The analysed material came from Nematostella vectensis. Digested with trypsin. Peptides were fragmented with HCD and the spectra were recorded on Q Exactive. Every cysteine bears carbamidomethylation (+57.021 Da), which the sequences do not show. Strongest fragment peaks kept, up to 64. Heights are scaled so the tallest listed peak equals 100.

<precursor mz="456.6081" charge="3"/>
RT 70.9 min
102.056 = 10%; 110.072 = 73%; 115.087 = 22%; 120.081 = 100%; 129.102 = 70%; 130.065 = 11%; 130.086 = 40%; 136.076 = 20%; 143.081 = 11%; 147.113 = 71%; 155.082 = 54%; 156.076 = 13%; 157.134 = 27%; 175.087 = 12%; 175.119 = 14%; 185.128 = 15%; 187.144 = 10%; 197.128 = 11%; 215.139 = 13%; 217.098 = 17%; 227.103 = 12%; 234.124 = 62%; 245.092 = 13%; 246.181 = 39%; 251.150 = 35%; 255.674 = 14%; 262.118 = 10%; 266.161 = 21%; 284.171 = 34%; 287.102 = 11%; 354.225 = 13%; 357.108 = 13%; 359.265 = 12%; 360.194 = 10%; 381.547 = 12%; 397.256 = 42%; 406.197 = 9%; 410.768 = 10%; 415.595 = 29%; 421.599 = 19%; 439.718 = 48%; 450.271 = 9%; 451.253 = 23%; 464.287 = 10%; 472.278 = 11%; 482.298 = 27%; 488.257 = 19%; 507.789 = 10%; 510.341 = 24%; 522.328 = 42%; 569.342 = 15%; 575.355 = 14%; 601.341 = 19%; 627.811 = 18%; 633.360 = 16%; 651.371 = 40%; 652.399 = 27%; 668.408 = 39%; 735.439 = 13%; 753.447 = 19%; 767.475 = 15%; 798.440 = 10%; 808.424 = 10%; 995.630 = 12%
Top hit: LRLDAVVIQQGR (probable)
Calculated monoisotopic mass: 1366.8045 Da
Error: -1.5 ppm
Backbone bonds with an ion: 5 of 11
Protein: Uncharacterized protein (NEMVEDRAFT_v1g226879, A7S667)
Protein positions: 589-600
Neutral mass: 1366.802 Da
Assignments:
b6+: 668.408
y5+: 601.341
y4+: 488.257
b7+: 767.475
b5+: 569.342
y1+: 175.119